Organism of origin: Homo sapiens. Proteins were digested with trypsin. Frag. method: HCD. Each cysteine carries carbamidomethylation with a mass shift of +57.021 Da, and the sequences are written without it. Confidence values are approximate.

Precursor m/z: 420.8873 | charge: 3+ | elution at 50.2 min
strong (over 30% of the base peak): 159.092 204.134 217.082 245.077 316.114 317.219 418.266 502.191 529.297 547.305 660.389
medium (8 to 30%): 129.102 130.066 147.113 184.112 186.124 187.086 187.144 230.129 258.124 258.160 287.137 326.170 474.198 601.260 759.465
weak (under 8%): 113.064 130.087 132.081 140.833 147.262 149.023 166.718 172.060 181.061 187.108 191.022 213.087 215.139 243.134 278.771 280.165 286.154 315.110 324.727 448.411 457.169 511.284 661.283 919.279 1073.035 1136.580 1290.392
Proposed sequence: DEAWVLETIGK
Confidence: 99%
Alternative assignments: nothing close
Chemical formula: C57H89N13O19
Assigned peaks:
204.13	y(2)
245.08	b(2)
316.11	b(3)
418.27	y(4)
547.31	y(5)
159.09	imm W
502.19	b(4)
660.39	y(6)
317.22	y(3)
217.08	a(2)
529.30	y(5)-H2O
129.10	y(1)-H2O
258.12	internal AW
601.26	b(5)
147.11	y(1)
474.20	a(4)
230.13	internal AW-CO
187.14	internal TI-CO
258.16	internal WV-CO
186.12	y(2)-H2O
759.47	y(7)
243.13	internal LE
215.14	internal TI
130.09	y(1)-NH3
286.15	internal WV
187.11	y(2)-NH3